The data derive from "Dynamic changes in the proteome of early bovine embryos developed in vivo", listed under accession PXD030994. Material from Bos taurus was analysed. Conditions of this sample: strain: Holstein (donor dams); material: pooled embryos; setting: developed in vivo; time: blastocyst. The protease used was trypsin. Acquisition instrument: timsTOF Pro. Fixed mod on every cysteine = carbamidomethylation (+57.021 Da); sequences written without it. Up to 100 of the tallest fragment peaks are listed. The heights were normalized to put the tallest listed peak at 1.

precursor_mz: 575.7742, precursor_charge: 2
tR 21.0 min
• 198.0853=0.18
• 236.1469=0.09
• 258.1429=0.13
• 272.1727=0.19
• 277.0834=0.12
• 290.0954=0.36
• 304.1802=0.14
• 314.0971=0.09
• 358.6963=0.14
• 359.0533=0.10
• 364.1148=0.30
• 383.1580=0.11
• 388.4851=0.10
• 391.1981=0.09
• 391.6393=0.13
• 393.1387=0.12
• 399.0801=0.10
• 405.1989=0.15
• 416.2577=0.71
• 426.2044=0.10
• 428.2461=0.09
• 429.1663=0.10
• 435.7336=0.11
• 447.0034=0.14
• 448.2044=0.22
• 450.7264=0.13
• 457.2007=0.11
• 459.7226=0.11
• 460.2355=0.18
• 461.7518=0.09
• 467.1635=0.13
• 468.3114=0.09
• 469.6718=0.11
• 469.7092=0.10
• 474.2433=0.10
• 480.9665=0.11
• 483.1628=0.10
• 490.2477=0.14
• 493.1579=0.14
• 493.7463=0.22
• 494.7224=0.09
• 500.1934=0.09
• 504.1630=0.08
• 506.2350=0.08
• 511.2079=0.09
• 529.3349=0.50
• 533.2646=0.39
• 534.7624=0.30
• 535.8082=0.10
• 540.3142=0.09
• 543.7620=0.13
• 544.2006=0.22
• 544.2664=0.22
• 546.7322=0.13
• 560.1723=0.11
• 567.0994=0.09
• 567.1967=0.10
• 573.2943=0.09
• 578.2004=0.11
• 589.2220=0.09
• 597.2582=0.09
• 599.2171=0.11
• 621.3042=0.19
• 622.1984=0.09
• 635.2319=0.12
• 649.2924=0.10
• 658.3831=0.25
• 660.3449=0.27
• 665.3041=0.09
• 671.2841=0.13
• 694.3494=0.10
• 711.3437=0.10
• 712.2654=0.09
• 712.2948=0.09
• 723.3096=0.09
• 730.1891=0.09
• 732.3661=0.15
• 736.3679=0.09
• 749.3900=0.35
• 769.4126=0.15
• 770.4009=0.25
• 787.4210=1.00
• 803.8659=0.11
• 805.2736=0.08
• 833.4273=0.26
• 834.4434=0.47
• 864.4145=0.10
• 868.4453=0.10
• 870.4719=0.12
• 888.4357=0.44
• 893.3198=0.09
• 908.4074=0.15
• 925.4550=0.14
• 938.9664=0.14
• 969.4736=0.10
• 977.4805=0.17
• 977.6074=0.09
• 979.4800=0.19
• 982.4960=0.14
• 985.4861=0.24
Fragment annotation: [(416.2577, "y3 +IQR"), (658.3831, "y5 +EI"), (787.4210, "y6 +E"), (364.1148, "b3 +TDM(+15.99)"), (493.1579, "b4 +E"), (622.1984, "b5 +E"), (769.4126, "y6-H2O"), (770.4009, "y6-NH3"), (985.4861, "y8-CH4SO"), (671.2841, "b6-CH4SO")]
Peptide: TDM(+15.99)EEIIQR
Reliability: 95%
Also possible: -
Molecular formula: C46H79N13O19S
Theoretical neutral mass: 1149.5336 Da
Precursor mass error: +0.2 ppm
Explained intensity: 20%
Bond coverage: 4 of 8
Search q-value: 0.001
Source protein: Polyadenylate-binding protein-interacting protein 1 (PAIP1, A5PKG2)
Residues: 261-269
Precursor neutral mass: 1149.534 Da
Stretches of unproven order: T1-M3, I7-R9